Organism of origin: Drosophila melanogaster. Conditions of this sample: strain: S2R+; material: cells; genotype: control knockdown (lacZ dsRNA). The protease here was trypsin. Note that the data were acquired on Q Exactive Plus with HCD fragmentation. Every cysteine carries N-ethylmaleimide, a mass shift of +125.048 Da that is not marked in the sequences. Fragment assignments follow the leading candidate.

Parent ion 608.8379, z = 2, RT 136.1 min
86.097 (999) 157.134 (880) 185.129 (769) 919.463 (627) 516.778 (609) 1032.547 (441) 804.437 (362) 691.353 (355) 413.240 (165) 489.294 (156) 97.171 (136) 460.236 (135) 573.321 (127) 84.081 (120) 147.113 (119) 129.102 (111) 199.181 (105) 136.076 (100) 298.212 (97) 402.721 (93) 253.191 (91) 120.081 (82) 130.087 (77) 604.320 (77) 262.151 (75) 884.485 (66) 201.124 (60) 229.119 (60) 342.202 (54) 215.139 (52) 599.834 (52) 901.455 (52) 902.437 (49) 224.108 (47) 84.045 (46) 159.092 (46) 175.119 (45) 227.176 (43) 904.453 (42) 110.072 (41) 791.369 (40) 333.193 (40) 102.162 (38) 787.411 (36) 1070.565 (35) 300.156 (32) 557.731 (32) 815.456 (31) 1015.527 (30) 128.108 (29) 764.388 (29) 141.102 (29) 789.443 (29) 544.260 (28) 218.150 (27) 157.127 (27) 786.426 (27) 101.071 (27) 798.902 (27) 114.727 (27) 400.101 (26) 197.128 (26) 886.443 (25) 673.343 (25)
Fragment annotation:
ion	m/z
y1	147.113
y2	333.193
y3	489.294
y4	604.320
y5	691.353
y6	804.437
y6^2+	402.721
y7	919.463
y7^2+	460.236
y8	1032.547
y8^2+	516.778
y9^2+	573.321
b2	185.129
b3	298.212
b4	413.240
b8	884.485
b9	1070.565
y1-18	129.102
y1-17	130.087
y5-18	673.343
y6-18	786.426
y6-17	787.411
y7-18	901.455
y7-17	902.437
y8-17	1015.527
a2	157.134
parent-18^2+	599.834
int(LL-28)	199.181
int(LS)	201.124
int(LL)	227.176
int(LD)	229.119
int(LLD)	342.202
Imm-K-17	84.081
Imm-L/I	86.097
Imm-W	159.092
Best match: ALLDLSDRWK
Estimated confidence: 0.99
Modifications: none
Monoisotopic mass: 1215.6612 Da
Bonds covered: 9 of 9
Protein match: LP02352p (Dmel\CG18596, Q9VD22)
Protein positions: 737-746
Organism: Drosophila melanogaster
Measured neutral mass: 1215.661 Da
Stretches of unproven order: none